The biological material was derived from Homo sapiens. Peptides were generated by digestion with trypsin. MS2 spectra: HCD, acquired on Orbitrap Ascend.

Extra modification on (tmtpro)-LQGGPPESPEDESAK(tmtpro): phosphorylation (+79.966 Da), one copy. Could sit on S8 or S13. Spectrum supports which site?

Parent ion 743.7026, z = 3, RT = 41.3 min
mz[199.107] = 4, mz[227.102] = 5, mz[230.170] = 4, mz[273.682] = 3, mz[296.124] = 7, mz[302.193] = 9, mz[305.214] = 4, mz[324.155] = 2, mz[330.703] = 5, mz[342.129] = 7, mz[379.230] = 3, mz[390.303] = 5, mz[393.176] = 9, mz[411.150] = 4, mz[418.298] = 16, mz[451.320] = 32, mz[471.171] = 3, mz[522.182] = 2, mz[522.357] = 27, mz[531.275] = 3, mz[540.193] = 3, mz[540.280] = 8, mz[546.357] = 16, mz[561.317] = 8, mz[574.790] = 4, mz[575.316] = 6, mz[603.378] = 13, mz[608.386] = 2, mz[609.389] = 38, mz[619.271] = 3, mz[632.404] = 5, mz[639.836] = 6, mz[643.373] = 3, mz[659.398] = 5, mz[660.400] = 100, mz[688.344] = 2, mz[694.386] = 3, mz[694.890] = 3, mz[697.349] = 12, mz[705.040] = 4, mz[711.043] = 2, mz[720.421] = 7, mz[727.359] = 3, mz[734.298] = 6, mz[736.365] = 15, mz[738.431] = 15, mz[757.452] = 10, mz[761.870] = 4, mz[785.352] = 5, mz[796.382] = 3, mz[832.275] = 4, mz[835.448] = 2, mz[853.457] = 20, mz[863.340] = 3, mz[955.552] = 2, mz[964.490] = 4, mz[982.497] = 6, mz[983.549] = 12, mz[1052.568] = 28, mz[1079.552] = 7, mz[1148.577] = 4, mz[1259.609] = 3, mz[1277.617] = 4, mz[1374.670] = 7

The site is S8, that is, (tmtpro)-LQGGPPES(ph)PEDESAK(tmtpro). S8, not S13, is consistent with y3 at 609.389, y4 at 738.431 and y5 at 853.457.

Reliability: 99%
Annotated peaks:
y1 451.320
y2 522.357
y3 609.389
y4 738.431
y5 853.457
y6 982.497
y7 1079.552
y7++ 540.280
y11++ 785.352
b1 418.298
b2 546.357
b3 603.378
b4 660.400
b5 757.452
b7 983.549
y4-H2O 720.421
y5-H2O 835.448
y6-H2O 964.490
y7-H2O++ 531.275
y8-H3PO4 1148.577
y8-H3PO4++ 574.790
y9-H3PO4 1277.617
y10-H3PO4 1374.670
y11-H3PO4++ 736.365
b4-NH3 643.373
b8-H3PO4 1052.568
a1 390.303
a4 632.404
a7 955.552
precursor-H3PO4+++ 711.043
internal PE-CO 199.107
internal PE 227.102
internal PPE 324.155
internal PED 342.129
internal PEDE 471.171
cleaved tag 305.214